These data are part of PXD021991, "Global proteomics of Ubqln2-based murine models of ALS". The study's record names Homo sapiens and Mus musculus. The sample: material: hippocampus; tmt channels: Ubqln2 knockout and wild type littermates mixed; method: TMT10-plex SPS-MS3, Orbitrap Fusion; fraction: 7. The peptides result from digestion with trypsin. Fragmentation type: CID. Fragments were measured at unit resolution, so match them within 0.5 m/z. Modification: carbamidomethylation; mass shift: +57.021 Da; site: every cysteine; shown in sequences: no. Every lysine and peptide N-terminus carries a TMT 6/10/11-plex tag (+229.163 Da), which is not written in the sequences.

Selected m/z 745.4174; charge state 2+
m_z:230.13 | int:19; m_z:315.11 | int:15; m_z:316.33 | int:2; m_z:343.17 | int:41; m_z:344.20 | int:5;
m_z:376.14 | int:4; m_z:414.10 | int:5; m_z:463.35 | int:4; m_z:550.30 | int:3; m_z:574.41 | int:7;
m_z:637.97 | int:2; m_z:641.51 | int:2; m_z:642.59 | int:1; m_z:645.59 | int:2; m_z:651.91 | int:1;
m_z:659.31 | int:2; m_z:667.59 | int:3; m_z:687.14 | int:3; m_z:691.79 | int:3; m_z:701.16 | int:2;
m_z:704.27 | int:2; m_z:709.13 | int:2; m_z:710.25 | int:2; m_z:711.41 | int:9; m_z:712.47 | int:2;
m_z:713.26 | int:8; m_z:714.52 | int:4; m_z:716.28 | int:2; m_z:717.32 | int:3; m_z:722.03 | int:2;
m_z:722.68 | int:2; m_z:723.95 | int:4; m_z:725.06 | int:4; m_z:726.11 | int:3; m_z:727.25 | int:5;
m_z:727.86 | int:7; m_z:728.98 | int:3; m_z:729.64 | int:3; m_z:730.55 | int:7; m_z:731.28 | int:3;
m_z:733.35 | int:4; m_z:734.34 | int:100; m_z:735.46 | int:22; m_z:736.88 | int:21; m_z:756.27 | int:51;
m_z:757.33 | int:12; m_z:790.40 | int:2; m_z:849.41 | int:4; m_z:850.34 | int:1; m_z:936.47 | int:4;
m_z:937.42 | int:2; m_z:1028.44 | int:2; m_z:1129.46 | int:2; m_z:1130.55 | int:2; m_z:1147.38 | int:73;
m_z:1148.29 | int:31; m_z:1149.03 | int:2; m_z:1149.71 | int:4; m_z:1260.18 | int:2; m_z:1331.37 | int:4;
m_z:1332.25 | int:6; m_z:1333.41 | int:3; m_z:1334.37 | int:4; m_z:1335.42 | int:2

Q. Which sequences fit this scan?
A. IPNSDPSSSK
Confidence: 99%
Alternatives: none close

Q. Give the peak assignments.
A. {"376.14": "y1", "463.35": "y2", "550.30": "y3", "734.34": "y5", "849.41": "y6", "936.47": "y7", "1147.38": "y9", "574.41": "y9++", "343.17": "b1", "756.27": "b5", "716.28": "y5-H2O", "717.32": "y5-NH3", "1129.46": "y9-H2O", "315.11": "a1", "735.46": "y5 isotope", "757.33": "b5 isotope", "850.34": "y6 isotope", "937.42": "y7 isotope", "1148.29": "y9 isotope"}

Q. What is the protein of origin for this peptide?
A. Squalene synthase (Fdft1, P53798, Mus musculus), residues 349 to 358; the same sequence is also encoded elsewhere (other genes: 1).

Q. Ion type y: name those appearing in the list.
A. y1, y2, y3, y5, y6, y7 and y9.